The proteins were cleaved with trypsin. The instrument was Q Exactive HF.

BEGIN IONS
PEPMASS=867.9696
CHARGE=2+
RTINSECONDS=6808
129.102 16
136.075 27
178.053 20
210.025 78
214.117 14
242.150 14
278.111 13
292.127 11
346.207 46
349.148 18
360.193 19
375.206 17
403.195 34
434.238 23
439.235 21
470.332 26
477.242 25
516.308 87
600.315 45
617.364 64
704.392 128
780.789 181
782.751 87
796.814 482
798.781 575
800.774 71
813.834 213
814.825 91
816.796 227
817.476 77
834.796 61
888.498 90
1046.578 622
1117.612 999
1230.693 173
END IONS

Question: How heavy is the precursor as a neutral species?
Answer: That works out to 1733.925 Da: (m/z − 1.00728) × 2.

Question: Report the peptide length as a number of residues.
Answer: 20 amino acid residues.

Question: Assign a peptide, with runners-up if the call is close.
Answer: GVGYGALAGTALSTGLGAAK - very high

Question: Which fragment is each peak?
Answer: y4 = 346.21 | y6 = 516.31 | y7 = 617.36 | y8 = 704.39 | y9 = 817.48 | y10 = 888.50 | y12 = 1046.58 | y13 = 1117.61 | y14 = 1230.69 | b3 = 214.12 | b7-H2O = 600.32 | a2 = 129.10 | GAL internal = 242.15 | GYG internal = 278.11 | YGA internal = 292.13 | GYGA internal = 349.15 | immonium Y = 136.08

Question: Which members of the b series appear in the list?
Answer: b3.